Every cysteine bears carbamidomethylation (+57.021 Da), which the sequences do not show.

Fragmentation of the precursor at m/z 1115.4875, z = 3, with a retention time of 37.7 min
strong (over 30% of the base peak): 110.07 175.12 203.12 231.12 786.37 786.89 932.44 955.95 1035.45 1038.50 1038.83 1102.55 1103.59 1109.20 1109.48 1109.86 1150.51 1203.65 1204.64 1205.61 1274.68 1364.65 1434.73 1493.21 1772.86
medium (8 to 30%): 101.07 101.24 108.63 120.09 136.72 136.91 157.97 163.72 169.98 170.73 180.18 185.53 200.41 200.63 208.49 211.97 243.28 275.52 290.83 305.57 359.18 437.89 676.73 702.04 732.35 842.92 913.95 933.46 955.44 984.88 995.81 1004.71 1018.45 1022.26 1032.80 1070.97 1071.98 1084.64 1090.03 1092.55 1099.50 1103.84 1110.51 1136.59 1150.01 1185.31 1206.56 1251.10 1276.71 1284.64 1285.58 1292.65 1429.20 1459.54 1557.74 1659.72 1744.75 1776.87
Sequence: MVQEQCCHSQLEELHCATGISLANEQDR as its M+1 isotope
Certainty: 0.75
Not ruled out: MVQEQ(+0.98)CCHSQLEELHCATGISLANEQDR [0.05]; MVQEQCCHSQ(+0.98)LEELHCATGISLANEQDR [0.05]
Protein: Fibulin-1 (FBLN1, P23142)
Protein positions: 63-90
Ion assignments (best match): {"175.12": "y_1 +R", "932.44": "y_8", "1102.55": "y_10 +GI", "786.37": "y_14++", "842.92": "y_15++ +L", "231.12": "b_2 +MV", "359.18": "b_3 +Q", "203.12": "a_2", "1109.48": "parent-NH3+++", "101.07": "imm(Q)", "110.07": "imm(H)"}

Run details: Source organism: Homo sapiens. Protease for the digest: trypsin. Dissociation method: HCD.